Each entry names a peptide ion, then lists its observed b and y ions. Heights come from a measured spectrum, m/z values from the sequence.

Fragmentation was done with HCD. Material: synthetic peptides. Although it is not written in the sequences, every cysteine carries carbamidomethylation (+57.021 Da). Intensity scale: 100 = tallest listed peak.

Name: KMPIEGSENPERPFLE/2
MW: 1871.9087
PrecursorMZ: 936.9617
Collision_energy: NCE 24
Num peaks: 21
260.143 12 b2
261.145 4 y2
470.280 4 b4
505.266 17 y4
599.322 10 b5
661.367 6 y5
684.832 3 b12++
790.409 3 y6
806.893 4 b14++
807.394 100 y14++
863.435 16 b15++
872.418 8 b8
872.914 25 y15++
887.462 21 y7
986.461 7 b9
1001.505 10 y8
1130.548 4 y9
1274.601 14 y11
1368.658 5 b12
1403.644 7 y12
1613.781 5 y14

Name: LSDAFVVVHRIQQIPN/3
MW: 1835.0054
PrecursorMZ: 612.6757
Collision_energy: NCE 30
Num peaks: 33
133.061 6 y1
201.123 12 b2
230.114 100 y2
316.150 6 b3
343.198 4 y3
387.187 4 b4
471.256 1 y4
534.256 3 b5
552.817 1 y9++
562.814 2 b10++
599.315 1 y5
602.352 1 y10++
633.324 4 b6
651.886 1 y11++
683.385 8 b12++
725.420 3 y12++
732.393 2 b7
747.415 53 b13++
760.938 2 y13++
803.957 16 b14++
818.452 7 y14++
831.461 1 b8
861.968 11 y15++
868.500 2 y7
968.520 1 b9
1005.559 4 y8
1104.627 3 y9
1124.621 1 b10
1203.696 2 y10
1237.705 1 b11
1302.764 1 y11
1365.764 1 b12
1493.822 2 b13

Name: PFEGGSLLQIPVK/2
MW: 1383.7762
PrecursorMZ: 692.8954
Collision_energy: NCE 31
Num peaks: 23
147.113 18 y1
245.128 73 b2
246.181 5 y2
343.234 100 y3
374.171 37 b3
431.193 6 b4
456.318 17 y4
488.214 3 b5
570.835 1 y11++
575.246 4 b6
584.377 12 y5
644.369 4 y12++
688.330 8 b7
697.461 15 y6
801.414 8 b8
810.545 9 y7
897.577 9 y8
929.473 15 b9
954.598 12 y9
1011.620 44 y10
1042.557 11 b10
1140.662 65 y11
1287.731 22 y12

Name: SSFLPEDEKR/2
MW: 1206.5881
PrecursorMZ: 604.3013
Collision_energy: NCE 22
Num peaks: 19
175.071 3 b2
175.119 2 y1
303.214 6 y2
322.140 49 b3
387.193 16 y6++
432.257 2 y3
435.224 20 b4
443.735 13 y7++
517.269 19 y8++
532.277 1 b5
547.283 2 y4
560.785 4 y9++
661.319 1 b6
676.326 2 y5
773.379 100 y6
776.346 1 b7
886.463 8 y7
905.389 2 b8
1033.531 3 y8

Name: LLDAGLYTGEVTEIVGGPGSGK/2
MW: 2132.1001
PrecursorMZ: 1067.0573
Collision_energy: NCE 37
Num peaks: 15
147.113 6 y1
204.134 14 y2
227.175 22 b2
291.166 17 y3
342.202 34 b3
445.241 66 y5
470.261 20 b5
502.262 53 y6
559.283 100 y7
658.352 51 y8
771.436 14 y9
900.479 10 y10
1001.526 17 y11
1286.659 7 y14
1387.706 11 y15

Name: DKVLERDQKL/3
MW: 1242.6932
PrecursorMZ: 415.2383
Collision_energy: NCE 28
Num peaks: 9
132.102 100 y1
244.129 20 b2
260.197 44 y2
388.255 73 y3
451.259 36 y7++
500.793 74 y8++
503.282 42 y4
556.807 32 b9++
788.426 25 y6

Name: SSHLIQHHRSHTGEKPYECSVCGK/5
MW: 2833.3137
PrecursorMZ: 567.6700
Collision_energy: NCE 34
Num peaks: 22
147.113 23 y1
175.071 25 b2
204.134 34 y2
312.130 44 b3
355.652 17 y6++
364.165 88 y3
402.212 11 b7++
425.214 35 b4
463.233 29 y4
536.598 17 b14+++
538.298 21 b5
550.265 100 y5
632.289 46 y16+++
677.976 36 y17+++
707.310 14 y12++
710.296 88 y6
723.662 24 y18+++
791.370 14 b20+++
804.393 36 b14++
839.339 34 y7
1002.402 22 y8
1099.455 28 y9

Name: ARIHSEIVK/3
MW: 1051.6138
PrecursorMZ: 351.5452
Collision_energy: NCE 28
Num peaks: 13
147.113 100 y1
228.146 7 b2
239.648 23 b4++
246.181 36 y2
283.164 16 b5++
347.685 72 b6++
359.265 31 y3
404.227 23 b7++
478.288 19 b4
488.308 6 y4
575.340 13 y5
694.363 39 b6
807.447 14 b7

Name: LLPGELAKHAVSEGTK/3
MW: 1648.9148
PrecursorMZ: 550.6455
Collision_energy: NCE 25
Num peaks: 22
147.113 2 y1
227.175 13 b2
248.160 1 y2
305.182 1 y3
414.714 3 y8++
434.225 1 y4
480.287 1 b9++
514.280 1 y10++
515.806 1 b10++
521.257 2 y5
570.822 1 y11++
620.325 1 y6
635.344 1 y12++
663.854 6 y13++
691.362 2 y7
694.413 12 b7
712.381 100 y14++
752.412 1 b15++
768.923 2 y15++
828.421 2 y8
956.516 1 y9
1027.553 1 y10

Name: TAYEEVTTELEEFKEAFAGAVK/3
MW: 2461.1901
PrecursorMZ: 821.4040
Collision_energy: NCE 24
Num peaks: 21
147.113 3 y1
173.092 54 b2
246.181 4 y2
336.155 23 b3
465.198 20 b4
534.298 4 y10++
594.241 15 b5
663.340 4 y12++
693.309 9 b6
719.882 7 y13++
784.404 9 y14++
792.425 6 y8
834.928 30 y15++
885.451 100 y16++
920.520 3 y9
934.986 73 y17++
999.507 98 y18++
1064.028 90 y19++
1067.588 5 y10
1145.560 89 y20++
1181.078 4 y21++